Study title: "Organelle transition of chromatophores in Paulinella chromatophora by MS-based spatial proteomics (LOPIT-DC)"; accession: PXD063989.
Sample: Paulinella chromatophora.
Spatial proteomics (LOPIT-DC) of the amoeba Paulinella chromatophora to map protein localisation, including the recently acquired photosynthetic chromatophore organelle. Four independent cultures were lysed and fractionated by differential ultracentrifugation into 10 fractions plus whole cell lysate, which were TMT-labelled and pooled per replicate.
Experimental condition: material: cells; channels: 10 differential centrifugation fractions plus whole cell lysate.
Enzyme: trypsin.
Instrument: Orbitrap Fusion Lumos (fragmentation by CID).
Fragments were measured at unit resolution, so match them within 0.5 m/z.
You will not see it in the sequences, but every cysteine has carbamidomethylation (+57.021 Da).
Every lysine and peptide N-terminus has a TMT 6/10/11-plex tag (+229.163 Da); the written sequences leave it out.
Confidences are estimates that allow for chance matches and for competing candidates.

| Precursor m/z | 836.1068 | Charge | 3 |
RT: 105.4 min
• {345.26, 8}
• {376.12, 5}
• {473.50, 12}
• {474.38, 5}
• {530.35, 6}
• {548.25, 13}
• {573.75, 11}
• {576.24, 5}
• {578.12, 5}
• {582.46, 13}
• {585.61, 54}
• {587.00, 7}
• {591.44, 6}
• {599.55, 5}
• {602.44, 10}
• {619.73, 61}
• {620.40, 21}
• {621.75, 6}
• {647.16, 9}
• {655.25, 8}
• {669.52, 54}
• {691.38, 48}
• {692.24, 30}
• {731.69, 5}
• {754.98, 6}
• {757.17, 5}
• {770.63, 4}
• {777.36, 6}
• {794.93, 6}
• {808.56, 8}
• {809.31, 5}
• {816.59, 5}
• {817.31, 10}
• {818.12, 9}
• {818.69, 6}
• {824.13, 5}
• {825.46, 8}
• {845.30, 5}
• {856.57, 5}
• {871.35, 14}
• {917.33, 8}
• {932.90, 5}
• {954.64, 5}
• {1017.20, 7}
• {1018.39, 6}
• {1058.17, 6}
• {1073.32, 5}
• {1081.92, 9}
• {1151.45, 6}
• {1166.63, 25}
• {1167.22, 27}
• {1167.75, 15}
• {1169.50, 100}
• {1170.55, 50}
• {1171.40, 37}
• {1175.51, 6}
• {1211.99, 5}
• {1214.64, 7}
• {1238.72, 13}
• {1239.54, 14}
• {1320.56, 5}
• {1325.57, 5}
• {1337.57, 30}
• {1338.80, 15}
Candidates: {"YGGAIPETYGVPVEEIQEGIR": 0.99}
Modifications: only the fixed ones | Molecular formula: C110[13C]4H177N26[15N]O36 | Mass error: +1.3 ppm | From protein: fructose-bisphosphate aldolase (cbbA, B1X5P7) | Precursor neutral mass: 2505.299 Da
Fragment ions: 345.26 is y3+ | 578.12 is b4+ | 585.61 is y10++ | 602.44 is y5+ | 619.73 is b10++ | 669.52 is b11++ | 691.38 is b5+ | 917.33 is b7+ | 1017.20 is b17++ | 1081.92 is b18++ | 1166.63 is b20++ | 1169.50 is y10+ | 1170.55 is y10+ M+1 | 1238.72 is b10+ | 1325.57 is y12+ | 1337.57 is b11+